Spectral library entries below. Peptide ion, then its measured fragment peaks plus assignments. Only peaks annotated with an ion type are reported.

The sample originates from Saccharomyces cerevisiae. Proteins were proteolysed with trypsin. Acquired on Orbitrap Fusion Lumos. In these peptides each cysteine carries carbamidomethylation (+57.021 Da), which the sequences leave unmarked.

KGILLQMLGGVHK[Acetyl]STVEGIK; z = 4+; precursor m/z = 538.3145
  mz[627.346]=100 y12++
  mz[683.888]=49 y13++
  mz[749.408]=39 y14++
  mz[653.434]=37 b6
  mz[525.376]=31 b5
  mz[784.474]=30 b7
  mz[412.291]=21 b4
  mz[520.790]=14 y9++
  mz[903.512]=12 y8
  mz[733.408]=11 y7
  mz[317.218]=9 y3
  mz[327.221]=8 b6++
  mz[805.425]=8 y15-NH3++ M+1
  mz[299.207]=8 b3
  mz[804.925]=7 y15-NH3++
  mz[570.324]=7 y10++
  mz[1040.572]=7 y9
  mz[636.408]=7 b6-NH3
  mz[173.128]=6 int(TV-CO)
  mz[767.447]=6 b7-NH3
  mz[497.381]=6 a5
  mz[598.834]=5 y11++
  mz[228.134]=5 int(LGG)
  mz[201.123]=5 int(TV)
  mz[227.175]=5 int(IL)
  mz[618.339]=5 y12-H2O++
  mz[242.150]=4 int(LQ)
  mz[260.196]=4 y2
  mz[186.124]=3 b2
  mz[183.113]=3 int(TV-H2O)
  mz[169.097]=3 b2-NH3
Probability: 0.90